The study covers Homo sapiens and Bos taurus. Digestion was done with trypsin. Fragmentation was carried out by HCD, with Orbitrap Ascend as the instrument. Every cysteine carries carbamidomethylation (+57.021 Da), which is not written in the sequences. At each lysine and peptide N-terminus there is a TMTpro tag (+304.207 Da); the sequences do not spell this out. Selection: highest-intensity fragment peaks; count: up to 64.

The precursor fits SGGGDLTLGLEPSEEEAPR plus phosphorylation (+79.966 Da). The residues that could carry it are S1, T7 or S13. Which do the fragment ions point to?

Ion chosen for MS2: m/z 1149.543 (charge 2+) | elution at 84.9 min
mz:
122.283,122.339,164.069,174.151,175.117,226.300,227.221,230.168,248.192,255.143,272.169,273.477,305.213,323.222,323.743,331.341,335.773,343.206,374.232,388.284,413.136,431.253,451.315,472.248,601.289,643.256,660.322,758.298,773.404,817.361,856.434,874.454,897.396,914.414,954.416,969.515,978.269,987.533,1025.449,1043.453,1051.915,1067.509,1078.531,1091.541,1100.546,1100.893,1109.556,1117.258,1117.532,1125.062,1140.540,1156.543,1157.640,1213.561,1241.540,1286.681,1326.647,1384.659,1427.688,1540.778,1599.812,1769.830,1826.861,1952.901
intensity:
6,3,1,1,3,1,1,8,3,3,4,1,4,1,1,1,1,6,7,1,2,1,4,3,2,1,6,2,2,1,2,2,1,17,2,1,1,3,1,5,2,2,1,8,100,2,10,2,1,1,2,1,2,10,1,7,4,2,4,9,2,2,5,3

A modification at S1 accounts for b5 at 758.298, y13 at 1427.688 and y14 at 1540.778, whereas one at T7 does not. The evidence from y8 at 914.414, y11 at 1213.561 and y14 at 1540.778 fits S1 and not S13. S1 carries the modification: S[Phospho]GGGDLTLGLEPSEEEAPR.

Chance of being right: 99%
Fragment assignments: 175.117 is y1; 255.143 is y2-NH3; 272.169 is y2; 305.213 is whole tag; 343.206 is y3; 431.253 is b2-H3PO4; 472.248 is y4; 601.289 is y5; 643.256 is internal-PSEEEA; 660.322 is b5-H3PO4; 758.298 is b5; 773.404 is b6-H3PO4; 817.361 is y7; 874.454 is b7-H3PO4; 897.396 is y8-NH3; 914.414 is y8; 954.416 is b7-H2O; 987.533 is b8-H3PO4; 1025.449 is y9-H2O; 1043.453 is y9; 1067.509 is b8-H2O; 1100.546 is prec-H3PO4(2+); 1140.540 is prec-H2O(2+); 1156.543 is y10; 1157.640 is b10-H3PO4; 1213.561 is y11; 1286.681 is b11-H3PO4; 1326.647 is y12; 1384.659 is b11; 1427.688 is y13; 1540.778 is y14; 1599.812 is b14-H3PO4; 1769.830 is y17; 1826.861 is y18